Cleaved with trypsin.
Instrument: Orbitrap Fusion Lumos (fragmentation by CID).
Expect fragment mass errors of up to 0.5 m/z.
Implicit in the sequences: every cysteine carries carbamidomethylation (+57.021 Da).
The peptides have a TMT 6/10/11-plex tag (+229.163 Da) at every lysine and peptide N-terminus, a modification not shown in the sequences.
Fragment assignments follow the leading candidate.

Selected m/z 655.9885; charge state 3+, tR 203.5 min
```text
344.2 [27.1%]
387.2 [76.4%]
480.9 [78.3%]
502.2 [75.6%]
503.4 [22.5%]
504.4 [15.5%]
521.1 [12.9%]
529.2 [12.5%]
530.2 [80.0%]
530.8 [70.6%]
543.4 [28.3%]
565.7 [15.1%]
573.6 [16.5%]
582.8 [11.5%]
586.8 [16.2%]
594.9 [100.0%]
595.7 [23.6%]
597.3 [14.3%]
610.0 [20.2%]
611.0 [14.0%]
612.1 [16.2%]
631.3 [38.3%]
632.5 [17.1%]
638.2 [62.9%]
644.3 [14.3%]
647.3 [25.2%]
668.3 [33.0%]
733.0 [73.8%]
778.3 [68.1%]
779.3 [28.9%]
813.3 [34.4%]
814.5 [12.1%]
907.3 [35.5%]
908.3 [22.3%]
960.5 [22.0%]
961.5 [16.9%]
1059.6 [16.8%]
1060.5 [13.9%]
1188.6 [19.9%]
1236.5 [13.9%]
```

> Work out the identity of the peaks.
344.2 [b1], 387.2 [y3], 480.9 [b7²⁺], 502.2 [y4], 530.2 [b8²⁺], 594.9 [b9²⁺], 631.3 [y5], 632.5 [y5 M+1], 668.3 [b10²⁺], 733.0 [b11²⁺], 778.3 [y6], 779.3 [y6 M+1], 813.3 [b6], 814.5 [b6 M+1], 907.3 [y7], 908.3 [y7 M+1], 960.5 [b7], 961.5 [b7 M+1], 1059.6 [b8], 1060.5 [b8 M+1], 1188.6 [b9]

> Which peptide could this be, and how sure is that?
1. NPPGFAFVEFEDPRD (prob. 0.99)

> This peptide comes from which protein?
Serine/arginine-rich splicing factor 7 (Srsf7, A6H9R6), residues 45 to 59; it is shared, with other genes numbering 3.

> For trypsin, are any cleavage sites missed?
1 (after R14).

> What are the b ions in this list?
b1, b6, b7, b8, b9, b10 and b11.